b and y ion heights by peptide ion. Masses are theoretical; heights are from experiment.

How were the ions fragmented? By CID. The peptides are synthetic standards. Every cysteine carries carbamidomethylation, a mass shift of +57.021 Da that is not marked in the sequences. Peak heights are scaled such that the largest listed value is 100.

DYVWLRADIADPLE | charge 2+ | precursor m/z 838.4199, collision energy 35
1. 261.145: 2 = y2
2. 279.098: 2 = b2
3. 358.197: 51 = y3
4. 378.166: 3 = b3
5. 473.224: 42 = y4
6. 510.251: 3 = b8++
7. 544.261: 29 = y5
8. 564.245: 5 = b4
9. 566.793: 1 = b9++
10. 602.311: 2 = b10++
11. 649.841: 7 = y11++
12. 657.345: 15 = y6
13. 659.825: 4 = b11++
14. 677.329: 10 = b5
15. 699.375: 12 = y12++
16. 708.351: 28 = b12++
17. 764.893: 53 = b13++
18. 772.372: 13 = y7
19. 780.906: 3 = y13++
20. 904.468: 10 = b7
21. 999.511: 17 = y9
22. 1019.495: 21 = b8
23. 1112.595: 10 = y10
24. 1132.579: 80 = b9
25. 1203.616: 86 = b10
26. 1298.674: 11 = y11
27. 1318.643: 100 = b11
28. 1397.742: 2 = y12
29. 1415.695: 2 = b12
30. 1528.779: 2 = b13

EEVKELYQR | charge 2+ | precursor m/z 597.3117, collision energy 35
1. 259.092: 9 = b2
2. 303.178: 1 = y2
3. 358.161: 3 = b3
4. 364.695: 1 = b6++
5. 418.735: 16 = y6++
6. 466.241: 8 = y3
7. 468.269: 78 = y7++
8. 486.256: 4 = b4
9. 510.256: 3 = b8++
10. 532.790: 8 = y8++
11. 579.325: 100 = y4
12. 615.298: 11 = b5
13. 708.367: 64 = y5
14. 836.462: 31 = y6
15. 935.531: 10 = y7

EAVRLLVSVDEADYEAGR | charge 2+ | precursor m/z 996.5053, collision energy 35
1. 303.178: 10 = y3
2. 432.220: 4 = y4
3. 456.257: 6 = b4
4. 541.814: 2 = b10++
5. 595.283: 94 = y5
6. 606.262: 4 = y11++
7. 641.854: 2 = b12++
8. 655.797: 6 = y12++
9. 682.425: 8 = b6
10. 710.310: 6 = y6
11. 712.339: 4 = y13++
12. 768.881: 10 = y14++
13. 780.899: 4 = b14++
14. 781.493: 29 = b7
15. 845.420: 2 = b15++
16. 846.931: 10 = y15++
17. 868.525: 10 = b8
18. 880.939: 6 = b16++
19. 896.465: 10 = y16++
20. 909.449: 6 = b17++
21. 910.390: 81 = y8
22. 931.984: 67 = y17++
23. 967.594: 19 = b9
24. 1025.417: 10 = y9
25. 1082.620: 87 = b10
26. 1124.485: 6 = y10
27. 1211.517: 38 = y11
28. 1282.700: 6 = b12
29. 1310.586: 17 = y12
30. 1397.727: 100 = b13
31. 1423.670: 6 = y13
32. 1536.754: 15 = y14
33. 1560.790: 4 = b14
34. 1689.833: 15 = b15
35. 1760.870: 4 = b16
36. 1817.892: 6 = b17

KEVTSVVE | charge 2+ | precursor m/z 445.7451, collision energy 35
1. 148.060: 31 = y1
2. 247.129: 28 = y2
3. 346.197: 3 = y3
4. 357.213: 9 = b3
5. 372.219: 28 = b7++
6. 433.229: 7 = y4
7. 458.261: 4 = b4
8. 534.277: 9 = y5
9. 545.293: 4 = b5
10. 633.345: 1 = y6
11. 644.361: 43 = b6
12. 743.430: 100 = b7

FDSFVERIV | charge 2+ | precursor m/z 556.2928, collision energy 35
1. 231.170: 7 = y2
2. 263.103: 13 = b2
3. 350.135: 7 = b3
4. 381.729: 4 = y6++
5. 387.271: 14 = y3
6. 425.245: 8 = y7++
7. 441.211: 23 = b7++
8. 482.759: 8 = y8++
9. 497.203: 100 = b4
10. 497.753: 52 = b8++
11. 516.314: 40 = y4
12. 596.271: 10 = b5
13. 615.382: 35 = y5
14. 725.314: 7 = b6
15. 762.451: 13 = y6
16. 849.483: 32 = y7
17. 881.415: 21 = b7
18. 964.510: 3 = y8
19. 994.499: 18 = b8

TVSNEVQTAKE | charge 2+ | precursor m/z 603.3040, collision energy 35
1. 201.123: 12 = b2
2. 276.155: 18 = y2
3. 288.155: 3 = b3
4. 347.193: 3 = y3
5. 448.240: 23 = y4
6. 503.246: 29 = y9++
7. 529.777: 15 = b10++
8. 531.241: 14 = b5
9. 576.299: 21 = y5
10. 630.309: 10 = b6
11. 675.367: 18 = y6
12. 758.368: 9 = b7
13. 804.410: 6 = y7
14. 859.416: 4 = b8
15. 918.453: 8 = y8
16. 930.453: 31 = b9
17. 1005.485: 100 = y9
18. 1058.548: 13 = b10

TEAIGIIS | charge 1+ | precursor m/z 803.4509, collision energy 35
1. 302.135: 5 = b3
2. 389.239: 2 = y4
3. 415.219: 6 = b4
4. 472.240: 13 = b5
5. 502.324: 9 = y5
6. 573.361: 8 = y6
7. 585.324: 93 = b6
8. 698.408: 100 = b7

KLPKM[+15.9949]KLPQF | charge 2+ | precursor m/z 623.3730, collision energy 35
1. 242.186: 6 = b2
2. 294.145: 4 = y2
3. 391.198: 31 = y3
4. 454.257: 4 = y7++
5. 467.334: 3 = b4
6. 476.804: 6 = b8++
7. 502.784: 100 = y8++
8. 504.282: 8 = y4
9. 540.834: 44 = b9++
10. 559.326: 40 = y9++
11. 614.369: 45 = b5
12. 632.377: 2 = y5
13. 742.464: 5 = b6
14. 779.412: 5 = y6
15. 855.548: 24 = b7
16. 907.507: 2 = y7
17. 952.601: 3 = b8
18. 1004.560: 32 = y8
19. 1080.660: 2 = b9
20. 1117.644: 2 = y9

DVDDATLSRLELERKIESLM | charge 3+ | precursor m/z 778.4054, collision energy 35
1. 263.142: 3 = y2
2. 330.130: 4 = b3
3. 350.174: 3 = y3
4. 438.752: 6 = y7++
5. 445.157: 5 = b4
6. 479.217: 2 = y4
7. 487.233: 1 = b9++
8. 516.194: 5 = b5
9. 543.775: 1 = b10++
10. 559.816: 6 = y9++
11. 592.301: 2 = y5
12. 608.296: 2 = b11++
13. 617.241: 3 = b6
14. 624.337: 4 = y10++
15. 664.838: 3 = b12++
16. 680.879: 6 = y11++
17. 729.360: 25 = b13++
18. 730.325: 3 = b7
19. 802.445: 6 = y13++
20. 807.410: 6 = b14++
21. 817.357: 2 = b8
22. 858.987: 9 = y14++
23. 871.458: 15 = b15++
24. 876.497: 5 = y7
25. 909.511: 33 = y15++
26. 928.000: 42 = b16++
27. 945.030: 22 = y16++
28. 973.458: 3 = b9
29. 992.521: 37 = b17++
30. 1002.543: 31 = y17++
31. 1005.540: 4 = y8
32. 1036.037: 9 = b18++
33. 1060.057: 100 = y18++
34. 1086.543: 2 = b10
35. 1092.579: 31 = b19++
36. 1118.624: 12 = y9
37. 1215.585: 7 = b11
38. 1247.666: 2 = y10
39. 1457.712: 3 = b13

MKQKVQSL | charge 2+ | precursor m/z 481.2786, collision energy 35
1. 219.134: 20 = y2
2. 260.143: 30 = b2
3. 347.193: 8 = y3
4. 372.215: 8 = b6++
5. 388.201: 18 = b3
6. 415.731: 61 = b7++
7. 446.261: 8 = y4
8. 516.296: 10 = b4
9. 574.356: 24 = y5
10. 615.365: 14 = b5
11. 702.414: 100 = y6
12. 743.423: 26 = b6
13. 830.509: 11 = y7

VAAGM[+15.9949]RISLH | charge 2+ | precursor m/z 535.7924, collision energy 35
1. 156.077: 14 = y1
2. 171.113: 4 = b2
3. 242.150: 2 = b3
4. 269.161: 8 = y2
5. 299.171: 2 = b4
6. 356.193: 9 = y3
7. 386.710: 1 = y6++
8. 401.716: 3 = b8++
9. 415.221: 16 = y7++
10. 446.207: 6 = b5
11. 450.740: 81 = y8++
12. 458.258: 12 = b9++
13. 469.277: 11 = y4
14. 486.258: 42 = y9++
15. 602.308: 3 = b6
16. 625.378: 6 = y5
17. 715.392: 16 = b7
18. 772.413: 1 = y6
19. 802.424: 17 = b8
20. 829.435: 12 = y7
21. 900.472: 14 = y8
22. 915.508: 100 = b9
23. 971.509: 1 = y9

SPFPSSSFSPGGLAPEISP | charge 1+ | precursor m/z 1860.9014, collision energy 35
1. 690.309: 4 = b7
2. 924.410: 3 = b9
3. 937.499: 54 = y10
4. 1021.463: 3 = b10
5. 1024.531: 9 = y11
6. 1078.484: 2 = b11
7. 1135.505: 19 = b12
8. 1248.589: 19 = b13
9. 1319.627: 77 = b14
10. 1416.679: 4 = b15
11. 1529.748: 51 = y16
12. 1545.722: 12 = b16
13. 1658.806: 65 = b17
14. 1676.817: 5 = y17
15. 1745.838: 100 = b18
16. 1773.869: 5 = y18